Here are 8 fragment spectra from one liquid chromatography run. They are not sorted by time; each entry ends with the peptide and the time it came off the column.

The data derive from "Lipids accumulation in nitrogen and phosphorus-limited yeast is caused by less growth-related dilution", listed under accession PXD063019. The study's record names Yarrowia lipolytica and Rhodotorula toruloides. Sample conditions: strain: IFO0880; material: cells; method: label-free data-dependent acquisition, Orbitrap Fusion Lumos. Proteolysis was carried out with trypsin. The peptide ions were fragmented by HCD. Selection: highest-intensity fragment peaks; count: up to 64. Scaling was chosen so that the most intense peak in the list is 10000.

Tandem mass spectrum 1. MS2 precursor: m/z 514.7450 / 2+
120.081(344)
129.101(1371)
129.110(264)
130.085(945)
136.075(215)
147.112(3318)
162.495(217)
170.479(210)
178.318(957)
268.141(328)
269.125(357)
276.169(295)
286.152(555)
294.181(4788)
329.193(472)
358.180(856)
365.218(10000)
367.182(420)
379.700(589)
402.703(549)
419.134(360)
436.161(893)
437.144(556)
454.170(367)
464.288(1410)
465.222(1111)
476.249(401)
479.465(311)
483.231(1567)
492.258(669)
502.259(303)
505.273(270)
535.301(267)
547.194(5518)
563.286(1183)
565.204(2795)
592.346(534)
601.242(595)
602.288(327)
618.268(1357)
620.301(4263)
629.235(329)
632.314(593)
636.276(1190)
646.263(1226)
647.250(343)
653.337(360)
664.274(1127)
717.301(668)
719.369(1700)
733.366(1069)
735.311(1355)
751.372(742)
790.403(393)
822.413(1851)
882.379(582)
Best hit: ERC(triox)QVAFK
Chance of being right: 90%
Interpreted peaks: 365.22 (y3) | 547.19 (b4-H2O) | 294.18 (y2) | 147.11 (y1) | 565.20 (b4) | 464.29 (y4) | 129.10 (y1-H2O) | 735.31 (b6) | 646.26 (b5-H2O) | 636.28 (a5) | 664.27 (b5) | 130.09 (y1-NH3) | 436.16 (internal-RC(triox)Q) | 717.30 (b6-H2O) | 882.38 (b7) | 437.14 (b3) | 286.15 (b2) | 592.35 (y5) | 419.13 (b3-H2O) | 269.13 (b2-NH3) | 120.08 (imm. F) | 647.25 (b5-NH3) | 268.14 (b2-H2O) | 276.17 (y2-H2O)
RT: 23.0 min

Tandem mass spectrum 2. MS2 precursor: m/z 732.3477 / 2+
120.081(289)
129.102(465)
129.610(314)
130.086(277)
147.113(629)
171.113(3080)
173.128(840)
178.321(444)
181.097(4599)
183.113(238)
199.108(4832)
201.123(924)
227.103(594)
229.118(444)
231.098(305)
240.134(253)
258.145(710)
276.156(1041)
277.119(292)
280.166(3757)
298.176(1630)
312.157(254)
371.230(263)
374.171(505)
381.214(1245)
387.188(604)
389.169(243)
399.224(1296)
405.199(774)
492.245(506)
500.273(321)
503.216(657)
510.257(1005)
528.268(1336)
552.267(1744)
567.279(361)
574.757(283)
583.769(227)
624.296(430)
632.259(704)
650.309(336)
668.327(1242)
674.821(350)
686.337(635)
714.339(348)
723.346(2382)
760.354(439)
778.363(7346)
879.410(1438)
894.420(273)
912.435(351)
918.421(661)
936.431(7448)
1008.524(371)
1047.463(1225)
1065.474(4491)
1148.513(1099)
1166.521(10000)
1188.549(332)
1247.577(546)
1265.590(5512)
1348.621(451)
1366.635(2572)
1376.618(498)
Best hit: PTVTEGTPEFEEK
Chance of being right: 99%
Interpreted peaks: 1166.52 (y10) | 936.43 (y8) | 778.36 (y6) | 1265.59 (y11) | 199.11 (b2) | 181.10 (b2-H2O) | 1065.47 (y9) | 280.17 (b3-H2O) | 171.11 (a2) | 1366.64 (y12) | 723.35 (parent-H2O 2+) | 552.27 (y4) | 298.18 (b3) | 879.41 (y7) | 528.27 (b5) | 399.22 (b4) | 381.21 (b4-H2O) | 668.33 (b7-H2O) | 1047.46 (y9-H2O) | 1148.51 (y10-H2O) | 276.16 (y2) | 510.26 (b5-H2O) | 201.12 (internal-TV) | 173.13 (internal-TV-CO) | 405.20 (y3) | 258.15 (y2-H2O) | 632.26 (internal-PEFEE) | 918.42 (y8-H2O) | 503.22 (internal-PEFE) | 686.34 (b7) | 147.11 (y1) | 387.19 (y3-H2O) | 227.10 (internal-PE) | 1247.58 (y11-H2O) | 374.17 (internal-PEF) | 129.10 (y1-H2O) | 1348.62 (y12-H2O) | 760.35 (y6-H2O) | 624.30 (y11-H2O 2+) | 567.28 (b6-H2O) | 912.44 (b9) | 674.82 (y12-H2O 2+) | 1188.55 (b11) | 500.27 (a5) | 231.10 (internal-TE) | 277.12 (internal-EF) | 120.08 (imm. F) | 574.76 (y10-H2O 2+) | 130.09 (y1-NH3) | 894.42 (b9-H2O) | 371.23 (a4) | 389.17 (internal-TEGT) | 183.11 (internal-TV-H2O) | 583.77 (y10 2+)
RT: 59.9 min

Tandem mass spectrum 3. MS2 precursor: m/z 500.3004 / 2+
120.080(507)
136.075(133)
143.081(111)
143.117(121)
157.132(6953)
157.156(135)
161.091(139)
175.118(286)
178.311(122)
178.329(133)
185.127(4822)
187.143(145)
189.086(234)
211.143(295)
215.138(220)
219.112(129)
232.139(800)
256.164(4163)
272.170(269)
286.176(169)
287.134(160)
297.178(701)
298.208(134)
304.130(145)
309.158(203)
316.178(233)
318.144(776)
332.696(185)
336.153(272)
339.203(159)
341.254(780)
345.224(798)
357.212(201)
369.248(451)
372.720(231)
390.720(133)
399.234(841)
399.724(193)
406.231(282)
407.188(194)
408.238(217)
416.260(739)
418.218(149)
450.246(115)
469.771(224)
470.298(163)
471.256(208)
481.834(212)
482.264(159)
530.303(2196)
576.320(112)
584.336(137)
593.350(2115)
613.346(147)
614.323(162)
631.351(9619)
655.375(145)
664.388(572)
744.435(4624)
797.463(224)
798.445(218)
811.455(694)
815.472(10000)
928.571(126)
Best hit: ALAITNAIGR
Chance of being right: 99%
Interpreted peaks: 815.47 (y8) | 631.35 (y6) | 157.13 (a2) | 185.13 (b2) | 744.44 (y7) | 256.16 (b3) | 530.30 (y5) | 399.23 (y4-NH3) | 232.14 (y2) | 345.22 (y3) | 341.25 (a4) | 416.26 (y4) | 369.25 (b4) | 175.12 (y1) | 316.18 (y6 2+) | 372.72 (y7 2+) | 797.46 (y8-H2O) | 215.14 (internal-IT) | 798.45 (y8-NH3) | 408.24 (y8 2+) | 399.72 (y8-NH3 2+) | 286.18 (internal-AIT) | 470.30 (b5) | 614.32 (y6-NH3) | 287.13 (internal-TNA) | 613.35 (y6-H2O) | 655.38 (b7) | 187.14 (internal-IT-CO) | 584.34 (b6)
RT: 51.2 min

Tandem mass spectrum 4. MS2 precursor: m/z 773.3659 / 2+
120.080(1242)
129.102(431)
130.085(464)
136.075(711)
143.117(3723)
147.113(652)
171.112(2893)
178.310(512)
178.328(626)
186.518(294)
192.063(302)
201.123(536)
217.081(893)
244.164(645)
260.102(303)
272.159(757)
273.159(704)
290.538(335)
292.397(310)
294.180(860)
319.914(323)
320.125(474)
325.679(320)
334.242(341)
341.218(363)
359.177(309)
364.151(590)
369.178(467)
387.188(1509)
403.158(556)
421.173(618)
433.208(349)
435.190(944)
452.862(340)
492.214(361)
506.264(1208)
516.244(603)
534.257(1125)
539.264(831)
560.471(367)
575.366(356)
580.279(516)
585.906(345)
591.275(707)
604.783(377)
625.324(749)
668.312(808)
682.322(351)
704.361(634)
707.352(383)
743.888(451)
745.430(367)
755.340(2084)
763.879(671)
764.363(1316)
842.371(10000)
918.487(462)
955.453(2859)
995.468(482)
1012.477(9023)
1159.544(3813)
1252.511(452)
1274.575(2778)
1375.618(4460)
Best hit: AVTDFGISSQ(deam)NMFK
Chance of being right: 95%
Interpreted peaks: 842.37 (y7) | 1012.48 (y9) | 1375.62 (y12) | 1159.54 (y10) | 143.12 (a2) | 171.11 (b2) | 955.45 (y8) | 1274.58 (y11) | 755.34 (y6) | 387.19 (b4) | 764.36 (parent-H2O 2+) | 120.08 (imm. F) | 506.26 (a5) | 534.26 (b5) | 217.08 (internal-TD) | 294.18 (y2) | 539.26 (y4) | 668.31 (y5) | 272.16 (b3) | 591.28 (b6) | 147.11 (y1) | 244.16 (a3) | 704.36 (b7) | 421.17 (internal-TDFG) | 516.24 (b5-H2O) | 364.15 (internal-TDF) | 201.12 (internal-VT) | 580.28 (y10 2+) | 320.13 (internal-DFG) | 369.18 (b4-H2O) | 130.09 (y1-NH3) | 129.10 (y1-H2O) | 433.21 (internal-DFGI)
RT: 70.5 min

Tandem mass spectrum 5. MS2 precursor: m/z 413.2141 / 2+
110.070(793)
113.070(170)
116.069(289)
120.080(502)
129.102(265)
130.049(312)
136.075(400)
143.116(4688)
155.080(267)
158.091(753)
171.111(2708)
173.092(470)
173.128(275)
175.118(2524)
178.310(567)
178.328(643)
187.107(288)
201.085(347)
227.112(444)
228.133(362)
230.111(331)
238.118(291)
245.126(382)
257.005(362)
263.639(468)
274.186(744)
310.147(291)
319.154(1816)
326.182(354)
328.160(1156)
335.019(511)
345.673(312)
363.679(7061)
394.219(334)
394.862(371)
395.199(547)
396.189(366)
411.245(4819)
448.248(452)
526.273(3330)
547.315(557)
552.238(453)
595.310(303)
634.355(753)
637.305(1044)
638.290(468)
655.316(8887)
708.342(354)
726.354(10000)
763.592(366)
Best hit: VAEDHVR
Chance of being right: 99%
Interpreted peaks: 726.35 (y6) | 655.32 (y5) | 363.68 (y6 2+) | 411.25 (y3) | 143.12 (a2) | 526.27 (y4) | 171.11 (b2) | 175.12 (y1) | 319.15 (y5-H2O 2+) | 328.16 (y5 2+) | 637.31 (y5-H2O) | 110.07 (imm. H) | 158.09 (y1-NH3) | 274.19 (y2) | 173.09 (internal-AE-CO) | 263.64 (y4 2+) | 638.29 (y5-NH3) | 552.24 (b5) | 708.34 (y6-H2O) | 201.09 (internal-AE) | 394.22 (y3-NH3)
RT: 29.1 min

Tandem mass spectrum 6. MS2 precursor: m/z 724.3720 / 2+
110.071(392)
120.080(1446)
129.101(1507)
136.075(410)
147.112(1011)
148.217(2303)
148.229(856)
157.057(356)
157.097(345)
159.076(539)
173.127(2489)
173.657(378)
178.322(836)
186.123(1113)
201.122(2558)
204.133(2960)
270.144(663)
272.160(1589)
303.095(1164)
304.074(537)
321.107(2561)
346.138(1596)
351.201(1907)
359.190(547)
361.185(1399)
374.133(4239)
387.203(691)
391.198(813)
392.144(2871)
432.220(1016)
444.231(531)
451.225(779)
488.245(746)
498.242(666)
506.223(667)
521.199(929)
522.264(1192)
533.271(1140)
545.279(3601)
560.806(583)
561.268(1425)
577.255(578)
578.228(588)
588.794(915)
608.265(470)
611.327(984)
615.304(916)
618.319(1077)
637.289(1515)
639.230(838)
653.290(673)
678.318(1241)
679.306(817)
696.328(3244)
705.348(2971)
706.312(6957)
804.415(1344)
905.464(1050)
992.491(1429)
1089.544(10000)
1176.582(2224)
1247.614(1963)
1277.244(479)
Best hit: SLASPSTVSGAVSER
Chance of being right: 99%
Interpreted peaks: 1089.54 (y11) | 545.28 (y11 2+) | 705.35 (y7) | 201.12 (b2) | 173.13 (a2) | 1176.58 (y12) | 1247.61 (y13) | 272.16 (b3) | 992.49 (y10) | 804.42 (y8) | 618.32 (y6) | 905.46 (y9) | 615.30 (y13-H2O 2+) | 588.79 (y12 2+) | 488.25 (y10-NH3 2+) | 359.19 (b4) | 444.23 (y9-H2O 2+)
RT: 41.5 min

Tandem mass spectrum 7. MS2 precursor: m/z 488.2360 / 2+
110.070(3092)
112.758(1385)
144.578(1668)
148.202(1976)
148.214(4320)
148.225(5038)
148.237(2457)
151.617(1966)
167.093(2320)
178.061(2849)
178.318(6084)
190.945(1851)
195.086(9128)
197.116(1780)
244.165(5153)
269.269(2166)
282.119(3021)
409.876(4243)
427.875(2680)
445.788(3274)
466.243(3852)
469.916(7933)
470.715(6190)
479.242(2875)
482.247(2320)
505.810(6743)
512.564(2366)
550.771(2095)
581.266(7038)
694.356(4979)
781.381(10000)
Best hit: GHSIN(deam)YQR
Chance of being right: 95%
Interpreted peaks: 781.38 (y6) | 195.09 (b2) | 581.27 (y4) | 694.36 (y5) | 466.24 (y3) | 110.07 (imm. H) | 282.12 (b3) | 167.09 (a2)
RT: 15.7 min

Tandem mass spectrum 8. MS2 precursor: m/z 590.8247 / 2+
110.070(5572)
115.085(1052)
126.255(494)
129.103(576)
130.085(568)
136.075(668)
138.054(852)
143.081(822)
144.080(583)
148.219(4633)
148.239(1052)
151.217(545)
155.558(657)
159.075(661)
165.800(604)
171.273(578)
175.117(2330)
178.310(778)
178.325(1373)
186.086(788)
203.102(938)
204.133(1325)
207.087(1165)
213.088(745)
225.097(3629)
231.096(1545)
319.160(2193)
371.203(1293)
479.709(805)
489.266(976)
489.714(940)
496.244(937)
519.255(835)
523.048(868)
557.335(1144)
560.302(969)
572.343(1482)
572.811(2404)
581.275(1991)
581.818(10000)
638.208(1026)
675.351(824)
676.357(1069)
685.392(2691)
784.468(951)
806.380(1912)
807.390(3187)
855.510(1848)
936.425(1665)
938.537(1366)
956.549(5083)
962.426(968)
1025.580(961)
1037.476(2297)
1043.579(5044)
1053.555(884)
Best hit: HSTAVQTPALR
Chance of being right: 99%
Interpreted peaks: 581.82 (parent-H2O 2+) | 110.07 (imm. H) | 956.55 (y9) | 1043.58 (y10) | 225.10 (b2) | 685.39 (y6) | 175.12 (y1) | 855.51 (y8) | 938.54 (y9-H2O) | 207.09 (b2-H2O) | 557.34 (y5) | 1025.58 (y10-H2O) | 784.47 (y7) | 496.24 (b5)
RT: 28.5 min